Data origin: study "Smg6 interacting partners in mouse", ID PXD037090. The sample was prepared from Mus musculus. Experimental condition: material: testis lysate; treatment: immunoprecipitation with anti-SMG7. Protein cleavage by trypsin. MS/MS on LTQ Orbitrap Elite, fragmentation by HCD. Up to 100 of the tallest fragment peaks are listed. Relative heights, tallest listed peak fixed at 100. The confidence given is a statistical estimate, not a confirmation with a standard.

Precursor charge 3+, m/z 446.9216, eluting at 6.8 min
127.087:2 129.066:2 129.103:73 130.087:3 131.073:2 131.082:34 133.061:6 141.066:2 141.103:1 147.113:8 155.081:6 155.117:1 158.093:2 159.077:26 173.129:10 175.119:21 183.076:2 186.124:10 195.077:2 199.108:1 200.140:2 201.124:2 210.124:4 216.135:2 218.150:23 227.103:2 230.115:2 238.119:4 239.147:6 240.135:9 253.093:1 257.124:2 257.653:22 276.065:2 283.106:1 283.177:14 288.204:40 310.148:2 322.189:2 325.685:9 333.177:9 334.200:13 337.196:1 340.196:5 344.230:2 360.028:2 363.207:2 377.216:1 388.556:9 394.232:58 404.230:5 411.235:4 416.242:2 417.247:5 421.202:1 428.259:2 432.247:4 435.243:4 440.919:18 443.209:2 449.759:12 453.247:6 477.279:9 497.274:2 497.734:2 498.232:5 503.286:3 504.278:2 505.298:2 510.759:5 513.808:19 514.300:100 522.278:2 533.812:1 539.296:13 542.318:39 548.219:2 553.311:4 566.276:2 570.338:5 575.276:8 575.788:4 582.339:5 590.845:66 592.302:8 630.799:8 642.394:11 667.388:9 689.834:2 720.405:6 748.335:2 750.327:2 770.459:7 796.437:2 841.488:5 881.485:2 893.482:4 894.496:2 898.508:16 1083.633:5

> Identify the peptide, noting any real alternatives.
GTPGKGAQKPELR
Conf.: secure, 99%

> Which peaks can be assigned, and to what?
- int(PG-CO), 127.087
- int(GA), 129.066
- a2, 131.082
- b2-H2O, 141.066
- int(PG), 155.081
- y1-NH3, 158.093
- b2, 159.077
- y1, 175.119
- int(GK), 186.124
- int(TP), 199.108
- int(PE), 227.103
- b3-H2O, 238.119
- int(GAQ), 257.124
- y4^2+, 257.653
- int(PGK), 283.177
- y2, 288.204
- int(PGKG), 340.196
- y6-NH3^2+, 377.216
- y11^3+, 394.232
- b9-H2O^2+, 404.230
- int(PGKGA), 411.235
- y3, 417.247
- p-H2O^3+, 440.919
- y8^2+, 449.759
- b10-NH3^2+, 453.247
- y4-NH3, 497.274
- y9-NH3^2+, 505.298
- y9^2+, 513.808
- y4, 514.300
- int(PGKGAQ), 539.296
- y10^2+, 542.318
- y11^2+, 590.845
- y5, 642.394
- y6, 770.459
- y7, 841.488
- y8-NH3, 881.485
- y8, 898.508
- y10, 1083.633